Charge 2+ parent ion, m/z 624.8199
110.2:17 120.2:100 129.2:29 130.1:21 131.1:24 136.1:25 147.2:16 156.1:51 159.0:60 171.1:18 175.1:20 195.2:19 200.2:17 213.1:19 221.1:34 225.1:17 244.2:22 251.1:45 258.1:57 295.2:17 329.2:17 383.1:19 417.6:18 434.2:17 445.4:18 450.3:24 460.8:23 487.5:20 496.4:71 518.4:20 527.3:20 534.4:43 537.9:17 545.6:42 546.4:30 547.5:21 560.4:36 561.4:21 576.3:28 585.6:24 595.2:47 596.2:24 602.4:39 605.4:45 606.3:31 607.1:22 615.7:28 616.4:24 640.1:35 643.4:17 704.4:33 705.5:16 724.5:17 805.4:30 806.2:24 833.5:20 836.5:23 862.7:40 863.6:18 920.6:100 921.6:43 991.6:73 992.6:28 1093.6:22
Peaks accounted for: 110.2 = imm H, 131.1 = a2, 156.1 = y1, 159.0 = b2, 251.1 = y2-H2O, 258.1 = b3, 329.2 = b4, 460.8 = y8 2+, 496.4 = y9 2+, 527.3 = b6-H2O, 534.4 = y4, 605.4 = y5, 704.4 = y6, 705.5 = y6 isotope, 833.5 = y7, 920.6 = y8, 921.6 = y8 isotope, 991.6 = y9, 992.6 = y9 isotope, 1093.6 = b11
Top candidate: SAVASEVAHQLH - 99%
PTMs: none | Theoretical neutral mass: 1247.6258 Da | Share of listed intensity explained: 41% | Bonds covered: 8 of 11 | Termini: one end was not made by the enzyme

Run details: Protease: trypsin. Fragment spectra were generated by HCD and measured on Orbitrap Fusion. MS2 resolution: low (0.5 m/z tolerance).